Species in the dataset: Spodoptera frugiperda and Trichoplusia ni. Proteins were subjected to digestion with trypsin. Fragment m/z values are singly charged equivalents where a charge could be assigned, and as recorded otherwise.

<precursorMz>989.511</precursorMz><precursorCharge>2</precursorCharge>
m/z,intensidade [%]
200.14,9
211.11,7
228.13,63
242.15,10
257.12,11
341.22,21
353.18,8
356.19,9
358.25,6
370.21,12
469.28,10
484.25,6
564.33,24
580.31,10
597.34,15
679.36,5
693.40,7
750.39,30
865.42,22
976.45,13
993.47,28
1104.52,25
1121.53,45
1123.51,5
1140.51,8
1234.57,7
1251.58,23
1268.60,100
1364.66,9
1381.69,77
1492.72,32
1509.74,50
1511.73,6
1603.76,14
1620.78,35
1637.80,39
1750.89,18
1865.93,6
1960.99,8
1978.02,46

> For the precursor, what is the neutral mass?
The value is 1977.007 Da, the product of (m/z − 1.00728) and 2.

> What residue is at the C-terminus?
It is lysine (K).

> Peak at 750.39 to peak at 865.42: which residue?
The two peaks differ by 115.03; this matches aspartate (D), residue mass 115.03.

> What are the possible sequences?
{"INIQQLFQQDADRFNK": "99%"}

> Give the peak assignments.
y10: 1268.60
y11: 1381.69
b2: 228.13
y12: 1509.74
precursor: 1978.02
y9: 1121.53
y13: 1637.80
y13-NH3: 1620.78
y12-NH3: 1492.72
y6: 750.39
y8: 993.47
y9-NH3: 1104.52
y4: 564.33
y10-NH3: 1251.58
y7: 865.42
b3: 341.22
y14: 1750.89
b5: 597.34
y8-NH3: 976.45
IQQ internal: 370.21
QQ internal: 257.12
b4: 469.28
IQ internal: 242.15
b5-NH3: 580.31
y11-NH3: 1364.66
NIQ internal: 356.19
a2: 200.14
b2-NH3: 211.11
NIQQ internal: 484.25
y5: 679.36

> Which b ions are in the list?
b2, b3, b4 and b5.

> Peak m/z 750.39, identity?
The signal at m/z 750.39 corresponds to y6, namely the last 6 residues (ADRFNK), charge 1+.

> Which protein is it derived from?
Glucose-6-phosphate isomerase (LOC113494316, A0A7E5VJE9, Trichoplusia ni), residues 27 to 42.